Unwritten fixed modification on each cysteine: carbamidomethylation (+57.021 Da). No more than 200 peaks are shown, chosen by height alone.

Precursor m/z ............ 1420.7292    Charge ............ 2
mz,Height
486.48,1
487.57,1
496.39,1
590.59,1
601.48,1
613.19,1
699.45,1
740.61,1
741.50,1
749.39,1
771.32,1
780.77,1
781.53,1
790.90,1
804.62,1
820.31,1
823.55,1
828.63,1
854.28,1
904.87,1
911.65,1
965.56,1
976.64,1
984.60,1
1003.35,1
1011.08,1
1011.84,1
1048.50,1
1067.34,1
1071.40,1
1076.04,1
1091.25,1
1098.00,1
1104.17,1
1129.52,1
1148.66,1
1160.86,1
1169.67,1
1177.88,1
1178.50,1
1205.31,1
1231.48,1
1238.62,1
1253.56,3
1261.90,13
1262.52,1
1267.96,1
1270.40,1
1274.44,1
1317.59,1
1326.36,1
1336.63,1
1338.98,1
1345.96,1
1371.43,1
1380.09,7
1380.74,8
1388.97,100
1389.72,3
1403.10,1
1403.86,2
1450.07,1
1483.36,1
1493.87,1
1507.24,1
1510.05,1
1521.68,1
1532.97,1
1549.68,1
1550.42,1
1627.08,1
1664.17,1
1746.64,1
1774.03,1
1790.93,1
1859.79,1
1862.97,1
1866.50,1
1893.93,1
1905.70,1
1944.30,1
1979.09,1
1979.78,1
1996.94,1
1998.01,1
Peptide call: [+42.0106]-M[+15.9949]EPAFGEVNQLGGVFVNGRPLPNAIR (confidence 0.60)
Precursor neutral mass: 2839.444 Da
Peak assignments: 1261.90 -> y24(2+), 1388.97 -> b13, 1253.56 -> y24-17(2+)

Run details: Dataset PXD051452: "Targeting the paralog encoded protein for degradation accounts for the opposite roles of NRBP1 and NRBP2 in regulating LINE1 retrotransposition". Organism(s): Homo sapiens. Sample conditions: strain: MCF-7; material: cells; extract: immunoprecipitate, in-gel trypsin digest. Proteins were cut into peptides with trypsin. Fragments were measured at unit resolution, so match them within 0.5 m/z.